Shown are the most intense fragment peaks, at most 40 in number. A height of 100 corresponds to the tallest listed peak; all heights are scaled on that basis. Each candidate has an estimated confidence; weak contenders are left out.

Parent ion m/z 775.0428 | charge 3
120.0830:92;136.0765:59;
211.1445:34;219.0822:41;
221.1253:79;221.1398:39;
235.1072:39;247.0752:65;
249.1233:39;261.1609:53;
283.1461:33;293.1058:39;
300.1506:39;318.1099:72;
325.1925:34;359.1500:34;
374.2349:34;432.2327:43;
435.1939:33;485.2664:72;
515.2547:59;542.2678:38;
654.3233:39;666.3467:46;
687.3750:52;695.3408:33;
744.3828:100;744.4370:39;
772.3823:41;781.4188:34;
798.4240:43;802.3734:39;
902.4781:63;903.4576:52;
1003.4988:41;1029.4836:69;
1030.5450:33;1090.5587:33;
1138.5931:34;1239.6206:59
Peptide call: TFADFLVYEFSTSAGGQQLNK
How sure: 90%
Modifications: none | Elemental formula: C106H155N25O34 | Calculated monoisotopic mass: 2322.1168 Da | Backbone bonds with an ion: 9 of 20 | Source protein: Mediator of RNA polymerase II transcription subunit 23 (MED23, Q9ULK4) | Position in protein: 825-845
Assignments:
* 261.1609 = y2
* 374.2349 = y3
* 687.3750 = y6
* 902.4781 = y9
* 1003.4988 = y10
* 1090.5587 = y11
* 249.1233 = b2
* 435.1939 = b4
* 695.3408 = b6
* 485.2664 = y4-17
* 798.4240 = y8-17
* 1029.4836 = y19-17^2+
* 221.1253 = a2
* 235.1072 = int. FS
* 120.0830 = immonium F
* 136.0765 = immonium Y

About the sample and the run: Derived from Homo sapiens. Conditions of this sample: material: induced pluripotent stem cells; strain: 32R1-P32. The protease used was trypsin. Instrument for these spectra: TripleTOF 5600.